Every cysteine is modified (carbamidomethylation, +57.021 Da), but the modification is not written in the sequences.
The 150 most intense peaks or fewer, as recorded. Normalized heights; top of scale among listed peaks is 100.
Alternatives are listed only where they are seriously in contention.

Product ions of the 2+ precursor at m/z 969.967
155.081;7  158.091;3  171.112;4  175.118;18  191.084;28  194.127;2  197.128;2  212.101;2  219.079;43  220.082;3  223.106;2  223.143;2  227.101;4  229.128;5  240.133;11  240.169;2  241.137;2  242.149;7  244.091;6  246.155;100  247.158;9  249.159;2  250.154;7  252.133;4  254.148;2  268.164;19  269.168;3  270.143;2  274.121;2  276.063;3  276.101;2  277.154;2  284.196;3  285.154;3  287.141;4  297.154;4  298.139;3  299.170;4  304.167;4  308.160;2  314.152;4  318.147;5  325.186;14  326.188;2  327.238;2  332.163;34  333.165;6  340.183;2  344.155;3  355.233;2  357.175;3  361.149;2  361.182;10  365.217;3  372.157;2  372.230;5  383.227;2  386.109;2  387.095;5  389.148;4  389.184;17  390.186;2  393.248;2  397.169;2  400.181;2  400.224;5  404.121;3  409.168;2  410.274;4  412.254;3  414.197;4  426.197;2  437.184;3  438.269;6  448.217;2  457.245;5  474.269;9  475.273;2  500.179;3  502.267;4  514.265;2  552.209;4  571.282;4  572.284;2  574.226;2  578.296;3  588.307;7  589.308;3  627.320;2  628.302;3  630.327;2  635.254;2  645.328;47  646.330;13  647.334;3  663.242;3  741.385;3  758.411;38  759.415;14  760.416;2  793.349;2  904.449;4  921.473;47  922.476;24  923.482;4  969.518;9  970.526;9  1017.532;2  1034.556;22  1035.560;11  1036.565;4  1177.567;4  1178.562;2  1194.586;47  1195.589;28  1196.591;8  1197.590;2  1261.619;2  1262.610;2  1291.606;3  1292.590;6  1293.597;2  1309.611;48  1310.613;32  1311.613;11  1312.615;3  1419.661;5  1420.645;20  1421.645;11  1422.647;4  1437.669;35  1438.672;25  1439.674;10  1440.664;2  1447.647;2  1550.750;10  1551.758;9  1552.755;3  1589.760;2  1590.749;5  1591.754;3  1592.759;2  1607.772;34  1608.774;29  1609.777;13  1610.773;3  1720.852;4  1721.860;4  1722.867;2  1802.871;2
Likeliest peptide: M(+15.99)ALGLQDCLYLGNLDAR
Reliability: 99%
Modified residues: oxidation on M1; Formula: C82H135N23O27S2; Monoisotopic mass: 1937.9339 Da; Intensity explained: 88%; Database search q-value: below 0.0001; Observed mass: 1937.919 Da; Residues the ladder does not order: M1-A2
Ion assignments: 175.118 -> y1; 246.155 -> y2; 361.182 -> y3; 474.269 -> y4; 588.307 -> y5; 645.328 -> y6; 758.411 -> y7; 921.473 -> y8; 1034.556 -> y9; 1194.586 -> y10; 1309.611 -> y11; 1437.669 -> y12; 1550.750 -> y13; 1607.772 -> y14; 1720.852 -> y15; 219.079 -> b2; 332.163 -> b3; 389.184 -> b4; 502.267 -> b5; 630.327 -> b6; 158.091 -> y1-NH3; 229.128 -> y2-NH3; 344.155 -> y3-NH3; 571.282 -> y5-NH3; 627.320 -> y6-H2O; 628.302 -> y6-NH3; 741.385 -> y7-NH3; 904.449 -> y8-NH3; 1017.532 -> y9-NH3; 1177.567 -> y10-NH3; 1291.606 -> y11-H2O; 1292.590 -> y11-NH3; 1419.661 -> y12-H2O; 1420.645 -> y12-NH3; 1589.760 -> y14-H2O; 1590.749 -> y14-NH3; 155.081 -> b2-CH4SO; 268.164 -> b3-CH4SO; 314.152 -> b3-H2O; 325.186 -> b4-CH4SO; 438.269 -> b5-CH4SO; 191.084 -> a2; 304.167 -> a3; 171.112 -> int. LG; 242.149 -> int. LQ; 244.091 -> int. QD; 249.159 -> int. LY-CO; 274.121 -> int. CL; 276.063 -> int. DC; 277.154 -> int. LY; 284.196 -> int. LGL; 285.154 -> int. LGN; 299.170 -> int. GLQ; 355.233 -> int. ALGL; 357.175 -> int. LQD; 389.148 -> int. DCL; 400.181 -> int. GNLD; 404.121 -> int. QDC; 412.254 -> int. LGLQ; 414.197 -> int. GLQD; 437.184 -> int. CLY; 448.217 -> int. YLGN; 552.209 -> int. DCLY; 220.082 -> b2 M+1; 247.158 -> y2 M+1; 269.168 -> b3-CH4SO M+1; 326.188 -> b4-CH4SO M+1; 333.165 -> b3 M+1; 390.186 -> b4 M+1; 475.273 -> y4 M+1; 572.284 -> y5-NH3 M+1; 589.308 -> y5 M+1; 646.330 -> y6 M+1; 647.334 -> y6 M+2; 759.415 -> y7 M+1; 760.416 -> y7 M+2; 922.476 -> y8 M+1; 923.482 -> y8 M+2; 1035.560 -> y9 M+1; 1036.565 -> y9 M+2; 1178.562 -> y10-NH3 M+1; 1195.589 -> y10 M+1; 1196.591 -> y10 M+2; 1197.590 -> y10 M+3; 1293.597 -> y11-NH3 M+1; 1310.613 -> y11 M+1; 1311.613 -> y11 M+2; 1312.615 -> y11 M+3; 1421.645 -> y12-NH3 M+1; 1422.647 -> y12-NH3 M+2; 1438.672 -> y12 M+1; 1439.674 -> y12 M+2; 1551.758 -> y13 M+1; 1552.755 -> y13 M+2; 1591.754 -> y14-NH3 M+1; 1592.759 -> y14-NH3 M+2; 1608.774 -> y14 M+1; 1609.777 -> y14 M+2; 1610.773 -> y14 M+3; 1721.860 -> y15 M+1; 1722.867 -> y15 M+2

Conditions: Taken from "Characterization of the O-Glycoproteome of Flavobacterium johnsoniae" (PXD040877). Sample source (organism): Flavobacterium johnsoniae UW101. Sample conditions: strain: UW101; material: soluble fraction; extract: SDS-PAGE gel bands, trypsin digest. Proteins were digested with trypsin. Recorded on Orbitrap Fusion Lumos.